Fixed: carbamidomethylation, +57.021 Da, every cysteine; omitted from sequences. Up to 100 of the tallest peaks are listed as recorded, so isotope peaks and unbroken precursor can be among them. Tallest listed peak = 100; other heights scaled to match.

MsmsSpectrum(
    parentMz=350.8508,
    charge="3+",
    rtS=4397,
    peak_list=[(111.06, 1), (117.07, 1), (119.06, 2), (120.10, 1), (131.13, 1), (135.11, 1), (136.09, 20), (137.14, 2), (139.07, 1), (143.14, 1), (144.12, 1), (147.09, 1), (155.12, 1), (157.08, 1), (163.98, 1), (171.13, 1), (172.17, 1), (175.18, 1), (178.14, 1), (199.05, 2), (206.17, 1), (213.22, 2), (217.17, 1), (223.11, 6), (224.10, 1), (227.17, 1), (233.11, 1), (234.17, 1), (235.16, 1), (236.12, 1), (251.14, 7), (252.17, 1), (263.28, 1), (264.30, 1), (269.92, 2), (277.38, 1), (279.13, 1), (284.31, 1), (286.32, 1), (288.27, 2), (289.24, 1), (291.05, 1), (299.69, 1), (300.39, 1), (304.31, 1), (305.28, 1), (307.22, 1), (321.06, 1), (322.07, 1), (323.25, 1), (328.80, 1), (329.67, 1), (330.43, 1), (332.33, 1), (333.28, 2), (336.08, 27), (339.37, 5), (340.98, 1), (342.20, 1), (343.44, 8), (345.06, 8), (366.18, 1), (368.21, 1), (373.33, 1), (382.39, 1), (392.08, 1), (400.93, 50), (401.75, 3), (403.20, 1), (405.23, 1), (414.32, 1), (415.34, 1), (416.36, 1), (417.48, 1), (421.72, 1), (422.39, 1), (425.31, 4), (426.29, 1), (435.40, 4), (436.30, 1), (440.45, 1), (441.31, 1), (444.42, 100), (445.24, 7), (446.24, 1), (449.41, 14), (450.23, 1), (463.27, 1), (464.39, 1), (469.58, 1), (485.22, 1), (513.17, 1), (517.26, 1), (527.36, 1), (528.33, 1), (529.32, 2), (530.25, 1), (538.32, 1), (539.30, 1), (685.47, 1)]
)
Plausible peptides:
1. YSDFIHLR (confidence 0.99)
Chemical formula: C49H71N13O13; Theoretical neutral mass: 1049.5294 Da; Precursor error: +1.1 ppm; Cleavages seen: 5 of 7; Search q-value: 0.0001; Precursor neutral mass: 1049.531 Da
Fragment annotation: 288.27 (y2), 425.31 (y3), 213.22 (y3 2+), 343.44 (y5 2+), 400.93 (y6 2+), 444.42 (y7 2+), 251.14 (b2), 435.40 (y7-H2O 2+), 223.11 (a2), 345.06 (precursor-H2O 3+), 136.09 (imm Y), 426.29 (y3 isotope)

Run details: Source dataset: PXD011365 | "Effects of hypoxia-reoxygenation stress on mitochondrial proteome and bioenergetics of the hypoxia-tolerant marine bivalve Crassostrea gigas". The specimen is from Magallana gigas. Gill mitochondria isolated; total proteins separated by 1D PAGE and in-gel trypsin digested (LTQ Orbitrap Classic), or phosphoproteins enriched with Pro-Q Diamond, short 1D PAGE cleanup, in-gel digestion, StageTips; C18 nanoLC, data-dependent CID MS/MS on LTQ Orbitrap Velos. Conditions of this sample: material: gill mitochondria; extract: phosphoprotein-enriched mitochondrial proteins. Protease: trypsin. MS2 fragmentation method: CID. Fragment masses are of low resolution, good to about 0.5 m/z.